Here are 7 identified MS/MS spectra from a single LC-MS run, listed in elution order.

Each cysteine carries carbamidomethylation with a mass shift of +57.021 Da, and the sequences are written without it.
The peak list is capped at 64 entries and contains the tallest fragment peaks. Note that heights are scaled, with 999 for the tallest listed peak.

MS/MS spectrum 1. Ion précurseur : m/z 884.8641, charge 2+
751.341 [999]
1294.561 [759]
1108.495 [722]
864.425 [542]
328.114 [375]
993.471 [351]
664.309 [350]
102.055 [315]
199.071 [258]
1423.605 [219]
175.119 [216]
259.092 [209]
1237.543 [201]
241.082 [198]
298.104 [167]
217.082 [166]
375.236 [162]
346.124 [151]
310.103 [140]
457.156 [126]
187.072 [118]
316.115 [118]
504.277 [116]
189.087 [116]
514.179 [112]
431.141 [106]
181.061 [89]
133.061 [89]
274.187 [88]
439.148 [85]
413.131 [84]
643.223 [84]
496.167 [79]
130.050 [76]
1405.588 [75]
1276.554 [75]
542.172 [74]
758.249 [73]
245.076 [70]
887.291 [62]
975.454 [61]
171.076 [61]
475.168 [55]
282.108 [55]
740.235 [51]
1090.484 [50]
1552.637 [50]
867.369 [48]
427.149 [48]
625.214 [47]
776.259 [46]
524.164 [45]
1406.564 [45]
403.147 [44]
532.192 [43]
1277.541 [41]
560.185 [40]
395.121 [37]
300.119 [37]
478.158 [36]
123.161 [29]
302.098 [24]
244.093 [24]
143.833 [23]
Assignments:
175.119: y1 +R
274.187: y2 +V
375.236: y3 +T
504.277: y4 +E
664.309: y5 +C
751.341: y6 +S
864.425: y7 +L
993.471: y8 +E
1108.495: y9 +D
1237.543: y10 +E
1294.561: y11 +G
1423.605: y12 +E
1552.637: y13 +E
217.082: b2 +ES
346.124: b3 +E
475.168: b4 +E
532.192: b5 +G
776.259: b7 +ED
975.454: y8-H2O
1090.484: y9-H2O
1276.554: y11-H2O
1277.541: y11-NH3
1405.588: y12-H2O
1406.564: y12-NH3
199.071: b2-H2O
328.114: b3-H2O
457.156: b4-H2O
514.179: b5-H2O
643.223: b6-H2O
758.249: b7-H2O
887.291: b8-H2O
102.055: a1
189.087: a2
187.072: internal EG
241.082: internal EE-H2O
245.076: internal ED
259.092: internal EE
298.104: internal EEG-H2O
302.098: internal GED
316.115: internal EEG
403.147: internal SEEG
431.141: internal EGED
478.158: internal SCET
Best match: ESEEGEDELSCETVR (0.99)

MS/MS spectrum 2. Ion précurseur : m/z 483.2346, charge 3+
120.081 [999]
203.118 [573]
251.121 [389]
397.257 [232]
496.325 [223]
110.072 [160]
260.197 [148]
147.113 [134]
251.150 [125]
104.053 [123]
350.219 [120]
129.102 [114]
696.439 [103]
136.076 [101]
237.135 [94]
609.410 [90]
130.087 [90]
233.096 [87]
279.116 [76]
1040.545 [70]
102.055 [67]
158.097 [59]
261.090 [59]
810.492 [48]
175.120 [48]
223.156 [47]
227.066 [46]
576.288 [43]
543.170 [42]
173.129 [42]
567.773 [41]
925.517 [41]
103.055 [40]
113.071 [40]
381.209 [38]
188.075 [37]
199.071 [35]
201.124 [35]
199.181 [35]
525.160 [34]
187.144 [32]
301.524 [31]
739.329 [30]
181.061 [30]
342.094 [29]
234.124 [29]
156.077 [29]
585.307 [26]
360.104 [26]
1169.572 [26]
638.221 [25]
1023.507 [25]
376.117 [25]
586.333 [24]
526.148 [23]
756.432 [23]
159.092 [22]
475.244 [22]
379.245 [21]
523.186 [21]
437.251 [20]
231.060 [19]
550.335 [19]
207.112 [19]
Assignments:
147.113: y1 +K
260.197: y2 +L
397.257: y3 +H
496.325: y4 +V
609.410: y5 +L
696.439: y6 +S
810.492: y7 +N
925.517: y8 +D
1040.545: y9 +D
1169.572: y10 +E
279.116: b2 +FM
523.186: b4 +ED
638.221: b5 +D
129.102: y1-H2O
130.087: y1-NH3
379.245: y3-H2O
1023.507: y9-NH3
576.288: y10-H2O++
251.121: a2
173.129: internal SL-CO
201.124: internal SL
223.156: internal HL-CO
231.060: internal DD
233.096: internal ME-CO
237.135: internal VH
251.150: internal HL
261.090: internal ME
342.094: internal EDD-H2O
350.219: internal LVH
360.104: internal EDD
376.117: internal MED
437.251: internal SLVH
102.055: immonium E
104.053: immonium M
110.072: immonium H
120.081: immonium F
Best match: FMEDDNSLVHLK (0.99)

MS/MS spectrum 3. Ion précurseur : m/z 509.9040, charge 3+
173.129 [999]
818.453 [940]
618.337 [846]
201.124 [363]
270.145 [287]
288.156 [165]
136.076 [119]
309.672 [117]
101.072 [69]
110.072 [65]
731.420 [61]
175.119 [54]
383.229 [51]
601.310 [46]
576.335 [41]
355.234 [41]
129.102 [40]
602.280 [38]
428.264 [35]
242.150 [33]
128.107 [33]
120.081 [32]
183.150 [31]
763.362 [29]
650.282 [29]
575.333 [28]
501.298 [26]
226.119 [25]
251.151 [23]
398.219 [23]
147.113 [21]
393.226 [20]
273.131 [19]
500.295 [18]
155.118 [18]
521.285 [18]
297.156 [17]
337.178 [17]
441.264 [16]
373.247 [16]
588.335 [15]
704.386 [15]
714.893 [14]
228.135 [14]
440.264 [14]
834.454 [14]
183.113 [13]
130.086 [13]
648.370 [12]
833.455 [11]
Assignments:
147.113: y1 +K
650.282: y5
763.362: y6 +L
251.151: b2 +HI
398.219: b3 +F
273.131: b4++ +M(+15.99)
602.280: b5 +G
129.102: y1-H2O
130.086: y1-NH3
110.072: immonium H
120.081: immonium F
136.076: immonium Y
Best match: HIFM(+15.99)GYLNMEEK (0.90)

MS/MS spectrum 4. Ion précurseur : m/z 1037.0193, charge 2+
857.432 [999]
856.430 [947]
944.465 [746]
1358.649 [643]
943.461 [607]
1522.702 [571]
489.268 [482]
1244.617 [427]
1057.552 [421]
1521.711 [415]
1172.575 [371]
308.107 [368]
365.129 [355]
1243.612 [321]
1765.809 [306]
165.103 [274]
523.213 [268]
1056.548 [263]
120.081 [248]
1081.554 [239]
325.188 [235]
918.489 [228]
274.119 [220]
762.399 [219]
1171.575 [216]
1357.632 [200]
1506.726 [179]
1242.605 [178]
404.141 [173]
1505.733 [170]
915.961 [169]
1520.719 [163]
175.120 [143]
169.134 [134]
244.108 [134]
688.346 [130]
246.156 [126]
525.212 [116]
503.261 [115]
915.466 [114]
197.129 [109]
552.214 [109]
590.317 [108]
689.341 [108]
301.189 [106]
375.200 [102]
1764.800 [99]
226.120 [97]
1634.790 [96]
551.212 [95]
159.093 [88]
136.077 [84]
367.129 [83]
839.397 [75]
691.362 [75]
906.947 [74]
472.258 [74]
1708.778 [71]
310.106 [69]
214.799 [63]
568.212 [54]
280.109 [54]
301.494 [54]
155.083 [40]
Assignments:
489.268: y5
590.317: y6 +T
691.362: y7 +T
762.399: y8 +A
918.489: y10 +GV
1081.554: y11 +Y
1244.617: y12 +Y
1358.649: y13 +N
1505.733: y14 +F
915.466: y17++ +PVQ
906.947: y17-NH3++
155.083: b2-H2O
226.120: b3-H2O
325.188: internal PVQ
472.258: internal PVQF
120.081: immonium F
136.077: immonium Y
915.961: y17++ isotope
1506.726: y14 isotope
Best match: ATAPVQFNYYGVATTPASSK (0.99)
Likely interfering peptide: FCGWYDADLSPAGQQEAR (2+), giving y1 175.120, y2 246.156, b2 308.107, b3 365.129, y3 375.200, y4 503.261, b4 551.212, y8 856.430, y9 943.461, y10 1056.548, y11 1171.575, y12 1242.605, y13 1357.632

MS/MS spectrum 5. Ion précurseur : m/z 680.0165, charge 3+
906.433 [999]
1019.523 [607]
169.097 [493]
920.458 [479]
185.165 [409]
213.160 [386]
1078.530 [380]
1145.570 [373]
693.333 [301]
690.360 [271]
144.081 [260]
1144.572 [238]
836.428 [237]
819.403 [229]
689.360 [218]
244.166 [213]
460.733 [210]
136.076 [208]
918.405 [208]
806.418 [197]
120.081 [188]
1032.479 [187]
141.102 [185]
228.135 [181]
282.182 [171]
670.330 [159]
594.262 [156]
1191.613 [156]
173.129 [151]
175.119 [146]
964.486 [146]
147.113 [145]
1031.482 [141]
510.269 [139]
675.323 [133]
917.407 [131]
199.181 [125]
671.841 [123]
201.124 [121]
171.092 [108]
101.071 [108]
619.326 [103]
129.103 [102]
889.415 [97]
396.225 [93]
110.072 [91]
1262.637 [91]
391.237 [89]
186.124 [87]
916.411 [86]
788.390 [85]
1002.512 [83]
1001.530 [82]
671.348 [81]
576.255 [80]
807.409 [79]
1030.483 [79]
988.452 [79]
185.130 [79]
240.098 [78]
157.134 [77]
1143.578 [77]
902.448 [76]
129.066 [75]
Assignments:
147.113: y1 +K
244.166: y2 +P
391.237: y3 +F
619.326: y5 +NN
690.360: y6 +A
819.403: y7 +E
906.433: y8 +S
594.262: b5
693.333: b6 +V
806.418: b7 +L
920.458: b8 +N
460.733: b8++
1019.523: b9 +V
510.269: b9++
129.103: y1-H2O
889.415: y8-NH3
240.098: b2-H2O
576.255: b5-H2O
675.323: b6-H2O
902.448: b8-H2O
1002.512: b9-NH3
173.129: internal IS-CO
185.165: internal VL-CO
201.124: internal IS
213.160: internal VL
228.135: internal LN
101.071: immonium Q
110.072: immonium H
120.081: immonium F
Best match: EQHQAVLNVISEANNFPK (0.99)

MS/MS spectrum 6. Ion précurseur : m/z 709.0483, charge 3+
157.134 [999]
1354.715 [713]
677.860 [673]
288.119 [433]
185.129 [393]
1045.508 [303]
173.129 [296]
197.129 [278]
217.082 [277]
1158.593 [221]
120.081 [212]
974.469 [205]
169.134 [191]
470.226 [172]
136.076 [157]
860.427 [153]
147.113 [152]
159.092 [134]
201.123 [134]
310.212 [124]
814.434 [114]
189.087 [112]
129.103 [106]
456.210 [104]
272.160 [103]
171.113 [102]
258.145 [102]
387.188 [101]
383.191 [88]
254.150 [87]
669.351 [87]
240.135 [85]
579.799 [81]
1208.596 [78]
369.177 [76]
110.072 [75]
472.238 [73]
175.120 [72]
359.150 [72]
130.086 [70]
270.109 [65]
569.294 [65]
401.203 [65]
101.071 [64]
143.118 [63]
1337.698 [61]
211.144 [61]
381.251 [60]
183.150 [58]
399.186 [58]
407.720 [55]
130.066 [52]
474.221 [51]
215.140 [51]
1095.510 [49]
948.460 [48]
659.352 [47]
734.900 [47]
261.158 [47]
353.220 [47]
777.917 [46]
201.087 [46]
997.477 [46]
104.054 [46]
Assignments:
147.113: y1 +K
659.352: y5
860.427: y8 +GGS
974.469: y9 +N
1045.508: y10 +A
1158.593: y11 +I
579.799: y11++
1354.715: y13 +PV
677.860: y13++
777.917: y15++ +SI
185.129: b2 +AI
272.160: b3 +S
401.203: b4 +E
472.238: b5 +A
129.103: y1-H2O
130.086: y1-NH3
1337.698: y13-NH3
669.351: y13-NH3++
254.150: b3-H2O
383.191: b4-H2O
157.134: a2
143.118: internal AV-CO
169.134: internal PV-CO
171.113: internal AV
173.129: internal IS-CO
183.150: internal IP-CO
189.087: internal SE-CO
197.129: internal PV
201.087: internal EA
201.123: internal IS
211.144: internal IP
217.082: internal SE
240.135: internal AVS-H2O
258.145: internal AVS
261.158: internal FI
270.109: internal SEA-H2O
288.119: internal SEA
310.212: internal IPV
381.251: internal PVIA
387.188: internal SEAV
110.072: immonium H
120.081: immonium F
Best match: AISEAVSIPVIANGGSHDFIK (0.99)

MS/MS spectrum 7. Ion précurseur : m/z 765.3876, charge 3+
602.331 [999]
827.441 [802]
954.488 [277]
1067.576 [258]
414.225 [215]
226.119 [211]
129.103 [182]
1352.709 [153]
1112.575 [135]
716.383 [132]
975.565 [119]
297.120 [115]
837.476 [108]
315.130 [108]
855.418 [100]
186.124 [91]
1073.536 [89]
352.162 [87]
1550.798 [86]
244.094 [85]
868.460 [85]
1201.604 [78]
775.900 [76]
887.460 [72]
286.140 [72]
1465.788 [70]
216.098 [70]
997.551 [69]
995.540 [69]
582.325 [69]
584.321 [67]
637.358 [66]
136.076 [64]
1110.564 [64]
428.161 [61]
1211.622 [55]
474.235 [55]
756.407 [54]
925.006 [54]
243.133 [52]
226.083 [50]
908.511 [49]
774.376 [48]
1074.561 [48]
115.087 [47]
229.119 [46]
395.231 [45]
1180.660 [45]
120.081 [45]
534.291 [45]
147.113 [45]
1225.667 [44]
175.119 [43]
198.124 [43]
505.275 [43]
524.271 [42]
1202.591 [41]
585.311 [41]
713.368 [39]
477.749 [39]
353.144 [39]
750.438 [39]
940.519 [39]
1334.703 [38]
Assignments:
147.113: y1 +K
395.231: y3 +TF
524.271: y4 +E
637.358: y5 +L
750.438: y6 +L
837.476: y7 +S
908.511: y8 +A
995.540: y9 +S
1110.564: y10 +D
1211.622: y11 +T
1550.798: y14 +PEL
775.900: y14++
868.460: y16++ +GK
925.006: y17++ +I
244.094: b2 +EN
315.130: b3 +A
129.103: y1-H2O
1074.561: y20-NH3++
226.083: b2-H2O
297.120: b3-H2O
428.161: b4-H2O
216.098: a2
120.081: immonium F
Best match: ENAMIGKPELTDSASLLETFK (0.99)
Likely interfering peptide: NTIQWLENELNR (2+), giving y1 175.119, b6 756.407, y6 774.376, y7 887.460, y8 1073.536, y9 1201.604

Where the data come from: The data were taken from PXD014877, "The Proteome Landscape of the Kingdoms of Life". Conditions of this sample: organism: Gallus gallus; fraction: high-pH fraction 7. Digestion of the proteins employed trypsin. Precursors were fragmented using HCD; instrument: Q Exactive.